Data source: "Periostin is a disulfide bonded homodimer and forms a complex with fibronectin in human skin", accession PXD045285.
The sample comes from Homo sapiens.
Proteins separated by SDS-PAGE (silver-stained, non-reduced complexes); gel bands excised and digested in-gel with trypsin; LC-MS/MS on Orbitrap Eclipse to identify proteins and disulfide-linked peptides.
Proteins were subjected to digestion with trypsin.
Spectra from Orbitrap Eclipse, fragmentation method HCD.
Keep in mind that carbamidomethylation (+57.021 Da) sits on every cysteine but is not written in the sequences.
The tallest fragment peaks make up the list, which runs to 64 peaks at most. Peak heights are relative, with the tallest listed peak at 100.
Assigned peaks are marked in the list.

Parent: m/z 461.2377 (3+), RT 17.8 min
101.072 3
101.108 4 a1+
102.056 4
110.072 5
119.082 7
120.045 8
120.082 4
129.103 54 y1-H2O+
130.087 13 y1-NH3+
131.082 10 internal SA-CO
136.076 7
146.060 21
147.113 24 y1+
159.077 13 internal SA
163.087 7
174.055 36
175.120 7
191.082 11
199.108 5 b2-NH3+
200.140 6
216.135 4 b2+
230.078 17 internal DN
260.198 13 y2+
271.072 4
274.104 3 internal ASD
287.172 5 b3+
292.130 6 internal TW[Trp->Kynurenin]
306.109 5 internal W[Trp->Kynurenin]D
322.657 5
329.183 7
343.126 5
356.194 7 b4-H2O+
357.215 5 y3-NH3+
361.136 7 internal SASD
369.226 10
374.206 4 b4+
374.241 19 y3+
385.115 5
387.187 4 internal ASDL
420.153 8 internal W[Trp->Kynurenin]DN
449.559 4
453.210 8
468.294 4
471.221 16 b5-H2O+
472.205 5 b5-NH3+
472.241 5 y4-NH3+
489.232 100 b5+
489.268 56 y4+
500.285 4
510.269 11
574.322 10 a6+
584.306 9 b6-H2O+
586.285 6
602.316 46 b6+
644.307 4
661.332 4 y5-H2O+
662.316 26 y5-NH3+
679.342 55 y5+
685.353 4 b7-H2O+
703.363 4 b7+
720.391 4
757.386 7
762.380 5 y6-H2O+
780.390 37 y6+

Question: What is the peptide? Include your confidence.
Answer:
- KSASDLTW[Trp->Kynurenin]DNLK	probable

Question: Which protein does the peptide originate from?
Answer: Serotransferrin (TF, P02787), residues 453 to 464.

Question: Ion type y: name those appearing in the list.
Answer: y1, y2, y3, y4, y5 and y6.